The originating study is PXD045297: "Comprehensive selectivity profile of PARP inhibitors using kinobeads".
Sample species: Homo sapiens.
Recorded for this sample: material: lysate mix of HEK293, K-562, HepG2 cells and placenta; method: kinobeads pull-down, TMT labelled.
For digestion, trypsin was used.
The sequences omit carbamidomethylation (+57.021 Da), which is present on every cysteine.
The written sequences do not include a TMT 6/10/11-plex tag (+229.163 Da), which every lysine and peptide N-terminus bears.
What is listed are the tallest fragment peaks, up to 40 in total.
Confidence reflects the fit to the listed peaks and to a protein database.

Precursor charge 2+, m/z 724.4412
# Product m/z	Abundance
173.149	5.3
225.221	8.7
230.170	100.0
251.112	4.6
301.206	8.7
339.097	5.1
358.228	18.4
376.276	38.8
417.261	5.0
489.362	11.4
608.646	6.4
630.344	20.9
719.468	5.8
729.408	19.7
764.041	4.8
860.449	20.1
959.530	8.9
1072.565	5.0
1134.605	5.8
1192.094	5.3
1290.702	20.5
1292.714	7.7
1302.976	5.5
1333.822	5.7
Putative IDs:
1) QSGQVMVLK - 99%
Modified residues: only the fixed ones
Chemical formula: C58[13C]8H116N14[15N]2O17S
Intensity explained: 72%
Backbone bonds with an ion: 6 of 8
Species: Homo sapiens
Observed mass: 1446.868 Da
Order not shown by the fragments: S2-Q4
Marked peaks: intact tag = 230.170, b1 = 358.228, y1 = 376.276, a2 = 417.261, y2 = 489.362, b4 = 630.344, y4 = 719.468, b5 = 729.408, b6 = 860.449, b7 = 959.530